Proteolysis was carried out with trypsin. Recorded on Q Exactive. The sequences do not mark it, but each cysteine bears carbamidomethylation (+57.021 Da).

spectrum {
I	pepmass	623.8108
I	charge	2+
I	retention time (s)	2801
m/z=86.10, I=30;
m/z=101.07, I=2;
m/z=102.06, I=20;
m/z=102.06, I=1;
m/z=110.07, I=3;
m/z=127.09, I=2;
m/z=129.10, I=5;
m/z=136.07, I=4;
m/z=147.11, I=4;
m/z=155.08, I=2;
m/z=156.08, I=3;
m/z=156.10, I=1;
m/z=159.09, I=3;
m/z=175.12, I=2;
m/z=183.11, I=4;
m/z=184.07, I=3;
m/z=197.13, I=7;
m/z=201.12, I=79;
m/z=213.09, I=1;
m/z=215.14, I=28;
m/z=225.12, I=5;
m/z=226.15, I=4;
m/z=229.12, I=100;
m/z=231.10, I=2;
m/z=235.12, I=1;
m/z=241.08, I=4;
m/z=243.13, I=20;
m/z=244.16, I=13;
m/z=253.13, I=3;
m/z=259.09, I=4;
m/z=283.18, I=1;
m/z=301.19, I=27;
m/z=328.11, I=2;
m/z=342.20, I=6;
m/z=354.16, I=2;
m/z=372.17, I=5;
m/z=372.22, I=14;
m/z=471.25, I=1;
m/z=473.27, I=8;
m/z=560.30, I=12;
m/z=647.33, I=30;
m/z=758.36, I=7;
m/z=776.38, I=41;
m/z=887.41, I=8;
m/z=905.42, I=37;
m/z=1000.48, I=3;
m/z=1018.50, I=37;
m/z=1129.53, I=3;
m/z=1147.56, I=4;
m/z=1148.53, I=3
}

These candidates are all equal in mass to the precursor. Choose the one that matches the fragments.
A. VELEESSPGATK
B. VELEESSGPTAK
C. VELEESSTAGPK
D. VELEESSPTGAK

Selected: C, VELEESSTAGPK.

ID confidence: very high
Identified fragments:
- 86.10: immonium L/I
- 102.06: immonium E
- 127.09: GP-CO internal
- 129.10: y1-H2O
- 147.11: y1
- 155.08: GP internal
- 201.12: a2
- 215.14: EL-CO internal
- 225.12: EL-H2O internal
- 226.15: y2-H2O
- 229.12: b2
- 231.10: EE-CO internal
- 241.08: EE-H2O internal
- 243.13: EL internal
- 244.16: y2
- 259.09: EE internal
- 283.18: y3-H2O
- 301.19: y3
- 342.20: b3
- 354.16: ELE-H2O internal
- 372.17: ELE internal
- 372.22: y4
- 471.25: b4
- 473.27: y5
- 560.30: y6
- 647.33: y7
- 758.36: y8-H2O
- 776.38: y8
- 887.41: y9-H2O
- 905.42: y9
- 1000.48: y10-H2O
- 1018.50: y10
- 1129.53: y11-H2O